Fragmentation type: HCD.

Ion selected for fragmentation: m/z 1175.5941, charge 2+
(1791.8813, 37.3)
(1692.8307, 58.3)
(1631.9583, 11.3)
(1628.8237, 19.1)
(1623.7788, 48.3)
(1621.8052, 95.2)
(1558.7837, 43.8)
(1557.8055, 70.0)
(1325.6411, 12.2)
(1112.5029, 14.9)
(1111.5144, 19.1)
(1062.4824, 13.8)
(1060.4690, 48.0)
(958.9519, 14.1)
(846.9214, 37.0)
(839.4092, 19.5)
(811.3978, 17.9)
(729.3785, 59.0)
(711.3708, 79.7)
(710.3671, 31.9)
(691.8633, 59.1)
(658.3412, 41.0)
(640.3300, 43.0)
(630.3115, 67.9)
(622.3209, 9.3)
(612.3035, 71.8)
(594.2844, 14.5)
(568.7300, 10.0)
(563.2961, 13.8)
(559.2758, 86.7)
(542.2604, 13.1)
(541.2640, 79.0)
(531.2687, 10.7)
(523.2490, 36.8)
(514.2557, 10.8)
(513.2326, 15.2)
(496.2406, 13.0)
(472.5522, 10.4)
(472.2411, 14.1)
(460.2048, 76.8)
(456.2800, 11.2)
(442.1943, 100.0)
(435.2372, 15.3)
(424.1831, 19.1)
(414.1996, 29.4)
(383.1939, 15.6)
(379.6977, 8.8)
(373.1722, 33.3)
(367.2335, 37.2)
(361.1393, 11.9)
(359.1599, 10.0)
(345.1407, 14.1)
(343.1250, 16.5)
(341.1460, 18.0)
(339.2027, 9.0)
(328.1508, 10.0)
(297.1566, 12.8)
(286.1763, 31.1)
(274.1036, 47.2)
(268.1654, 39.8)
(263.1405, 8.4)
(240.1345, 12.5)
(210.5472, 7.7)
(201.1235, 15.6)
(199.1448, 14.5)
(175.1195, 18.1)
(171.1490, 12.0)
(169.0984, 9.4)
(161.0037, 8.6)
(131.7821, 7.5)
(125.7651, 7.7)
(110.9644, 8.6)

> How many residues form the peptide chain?
22 residues.

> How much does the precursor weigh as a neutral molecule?
2349.174 Da, calculated as (m/z − 1.00728) × 2.

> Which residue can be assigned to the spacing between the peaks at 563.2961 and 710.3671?
Gap: 147.0710 | Match: phenylalanine (F) | Residue mass: 147.0684

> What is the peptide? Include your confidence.
TGDSVVVAPAQTLSNAEFQM[Oxidation]LR
Match probability: 99%

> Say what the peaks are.
169.0984: AP internal
171.1490: VV-28 internal
175.1195: y1
199.1448: VV internal
201.1235: LS internal
240.1345: APA internal
268.1654: VAP internal
274.1036: b3
286.1763: SVV internal
297.1566: PAQ internal
339.2027: VAPA internal
343.1250: b4-18
361.1393: b4
367.2335: VVAP internal
435.2372: y3
442.1943: b5-18
460.2048: b5
541.2640: b6-18
559.2758: b6
563.2961: y4
640.3300: b7-18
658.3412: b7
710.3671: y5
711.3708: b8-18
729.3785: b8
811.3978: y14^2
839.4092: y6
846.9214: y15^2
1111.5144: y9
1325.6411: y11
1557.8055: y14-64
1621.8052: y14
1623.7788: b17-17
1692.8307: y15

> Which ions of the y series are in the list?
y1, y3, y4, y5, y6, y9, y11, y14 and y15.

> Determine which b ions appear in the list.
b3, b4, b5, b6, b7 and b8.